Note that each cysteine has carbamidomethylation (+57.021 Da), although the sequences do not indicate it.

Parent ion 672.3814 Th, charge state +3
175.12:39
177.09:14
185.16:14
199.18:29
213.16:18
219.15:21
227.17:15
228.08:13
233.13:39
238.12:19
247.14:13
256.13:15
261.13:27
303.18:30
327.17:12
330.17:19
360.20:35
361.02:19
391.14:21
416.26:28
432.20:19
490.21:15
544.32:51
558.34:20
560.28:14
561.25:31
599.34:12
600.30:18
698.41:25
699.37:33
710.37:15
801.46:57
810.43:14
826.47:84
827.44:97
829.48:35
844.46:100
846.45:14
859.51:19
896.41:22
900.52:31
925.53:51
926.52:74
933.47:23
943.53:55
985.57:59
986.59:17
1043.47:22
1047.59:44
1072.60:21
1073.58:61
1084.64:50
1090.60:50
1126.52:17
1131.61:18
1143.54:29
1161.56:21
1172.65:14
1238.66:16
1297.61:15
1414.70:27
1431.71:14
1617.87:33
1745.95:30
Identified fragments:
| m/z | ion |
|---|---|
| 175.12 | y1 +R |
| 303.18 | y2 +Q |
| 416.26 | y3 +L |
| 544.32 | y4 +Q |
| 844.46 | y6 +K[Carbamyl]E |
| 943.53 | y7 +V |
| 1090.60 | y8 +F |
| 227.17 | b2 +IL |
| 599.34 | b5 +KED |
| 698.41 | b6 +V |
| 826.47 | b7 +Q |
| 925.53 | b8 +V |
| 1072.60 | b9 +F |
| 827.44 | y6-17 |
| 1073.58 | y8-17 |
| 1172.65 | y9-17 |
| 199.18 | a2 |
| 219.15 | VF-28 internal |
| 247.14 | VF internal |
Peptide: ILKEDVQVFVK[Carbamyl]EQLQR (0.90)
Mods: carbamylation on K11
Formula: C90H151N25O27
Calculated mass: 2014.1211 Da
Intensity explained: 41%
Backbone bonds with an ion: 11 of 15
Organism: Pseudomonas aeruginosa
Neutral mass: 2014.122 Da

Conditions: Sample source (organism): Pseudomonas aeruginosa BWHPSA046. Experimental condition: strain: PAO1; material: total cell lysate; extract: streptavidin enrichment of desthiobiotin-clicked proteins. The protein sample was treated with trypsin for digestion. Instrument for these spectra: Q Exactive Plus. Charge deconvolution was applied to those fragments whose charge was readable.